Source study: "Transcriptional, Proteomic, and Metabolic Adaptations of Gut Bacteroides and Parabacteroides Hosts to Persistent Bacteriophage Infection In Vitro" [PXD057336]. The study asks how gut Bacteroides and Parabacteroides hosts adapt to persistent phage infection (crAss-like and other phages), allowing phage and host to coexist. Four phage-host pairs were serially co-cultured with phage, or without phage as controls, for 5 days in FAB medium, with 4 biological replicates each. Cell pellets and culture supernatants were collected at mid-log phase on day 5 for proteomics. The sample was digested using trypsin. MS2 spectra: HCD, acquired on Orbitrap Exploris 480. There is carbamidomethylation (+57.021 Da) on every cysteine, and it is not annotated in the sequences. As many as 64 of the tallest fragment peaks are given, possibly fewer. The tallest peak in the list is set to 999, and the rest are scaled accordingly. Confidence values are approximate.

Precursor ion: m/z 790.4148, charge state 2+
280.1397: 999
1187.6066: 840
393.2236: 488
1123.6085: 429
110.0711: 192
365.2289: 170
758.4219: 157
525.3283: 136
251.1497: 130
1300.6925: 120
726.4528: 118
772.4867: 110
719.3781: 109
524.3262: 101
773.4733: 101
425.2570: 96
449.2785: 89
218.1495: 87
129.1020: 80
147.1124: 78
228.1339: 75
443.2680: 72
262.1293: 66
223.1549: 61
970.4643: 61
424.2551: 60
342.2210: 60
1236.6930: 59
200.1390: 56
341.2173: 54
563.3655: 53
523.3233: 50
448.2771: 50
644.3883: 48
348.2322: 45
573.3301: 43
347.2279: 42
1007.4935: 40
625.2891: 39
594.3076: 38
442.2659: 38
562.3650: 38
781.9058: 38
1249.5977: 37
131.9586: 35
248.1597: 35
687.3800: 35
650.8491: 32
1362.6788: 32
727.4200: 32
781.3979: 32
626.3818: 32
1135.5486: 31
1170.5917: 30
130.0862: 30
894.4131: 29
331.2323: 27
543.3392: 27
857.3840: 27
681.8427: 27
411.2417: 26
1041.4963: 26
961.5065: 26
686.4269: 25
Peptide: AAHLPEQM(+15.99)IQNIAK
How sure: 0.99
Not ruled out: none close
Mods: oxidation on M8
Molecular formula: C68H114N20O21S
Calculated mass: 1578.8188 Da
Share of listed intensity explained: 70%
Backbone bonds with an ion: 10 of 13
Observed mass: 1578.815 Da
Order not fixed by the main ion series: P5-E6, Q7-M8
Identified fragments:
- 110.0711: immonium H
- 129.1020: y1-H2O
- 130.0862: y1-NH3
- 147.1124: y1
- 200.1390: y2-H2O
- 218.1495: y2
- 223.1549: internal HL-CO
- 228.1339: internal NI
- 251.1497: internal HL
- 262.1293: b3-H2O
- 280.1397: b3
- 331.2323: y3
- 365.2289: a4
- 393.2236: b4
- 573.3301: y5
- 594.3076: y10^2
- 650.8491: y11^2
- 681.8427: b12^2
- 687.3800: y12-CH4SO^2
- 719.3781: y12^2
- 781.9058: parent-NH3^2
- 894.4131: b8
- 961.5065: y8
- 1007.4935: b9
- 1123.6085: y10-CH4SO
- 1135.5486: b10
- 1187.6066: y10
- 1236.6930: y11-CH4SO
- 1249.5977: b11
- 1300.6925: y11
- 1362.6788: b12